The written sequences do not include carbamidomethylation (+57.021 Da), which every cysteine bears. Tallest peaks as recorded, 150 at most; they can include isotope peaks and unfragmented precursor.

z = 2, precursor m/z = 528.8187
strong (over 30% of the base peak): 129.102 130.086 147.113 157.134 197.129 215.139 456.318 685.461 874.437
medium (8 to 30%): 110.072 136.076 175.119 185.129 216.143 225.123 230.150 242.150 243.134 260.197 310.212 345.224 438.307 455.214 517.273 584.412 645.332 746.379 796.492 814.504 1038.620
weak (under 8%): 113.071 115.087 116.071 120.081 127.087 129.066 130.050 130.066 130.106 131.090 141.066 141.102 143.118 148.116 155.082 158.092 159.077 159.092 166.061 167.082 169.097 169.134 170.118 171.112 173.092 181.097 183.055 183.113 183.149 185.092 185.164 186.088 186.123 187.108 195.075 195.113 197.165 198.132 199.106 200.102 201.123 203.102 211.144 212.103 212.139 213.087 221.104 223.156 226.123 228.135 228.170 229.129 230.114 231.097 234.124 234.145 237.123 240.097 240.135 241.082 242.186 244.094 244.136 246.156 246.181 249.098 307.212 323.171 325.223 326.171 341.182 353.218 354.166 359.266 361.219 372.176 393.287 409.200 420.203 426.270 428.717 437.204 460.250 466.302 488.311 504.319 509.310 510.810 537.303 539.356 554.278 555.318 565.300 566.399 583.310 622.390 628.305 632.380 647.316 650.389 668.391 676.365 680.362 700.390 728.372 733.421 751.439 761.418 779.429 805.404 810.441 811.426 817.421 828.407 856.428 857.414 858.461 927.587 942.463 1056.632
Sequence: ELETKPVIK, 99%
PTMs: none
Theoretical neutral mass: 1055.6227 Da
Share of listed intensity explained: 61%
Bonds covered: 8 of 8
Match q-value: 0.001
Residues whose order the peaks leave open: none
What each peak is:
y1-18: 129.102
y1-17: 130.086
y1-17 isotope: 131.090
y1: 147.113
y1 isotope: 148.116
internal PV-28: 169.134
internal PV: 197.129
internal PV isotope: 198.132
internal ET-28: 203.102
internal TK-18: 212.139
internal ET-18: 213.087
a2: 215.139
a2 isotope: 216.143
b2-18: 225.123
internal TK: 230.150
internal ET: 231.097
y2-18: 242.186
b2: 243.134
b2 isotope: 244.136
y2: 260.197
internal PVI: 310.212
internal KPV: 325.223
b3-18: 354.166
y3: 359.266
b3: 372.176
internal TKPV: 426.270
y4-18: 438.307
b4-18: 455.214
y4: 456.318
b5-18: 583.310
y5: 584.412
b6-18: 680.362
y6: 685.461
b7-18: 779.429
y7-18: 796.492
y7: 814.504
y8: 927.587
precursor: 1056.632

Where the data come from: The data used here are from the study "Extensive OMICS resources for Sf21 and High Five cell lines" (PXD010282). The study's record names Spodoptera frugiperda and Trichoplusia ni. The sample: strain: Sf21; material: cells; extract: tryptic peptides, high pH reversed-phase prefractionated; method: MaxQuant Andromeda peak list, HCD FTMS. Proteins were subjected to digestion with trypsin. Note that fragments of known charge are reported as if singly charged.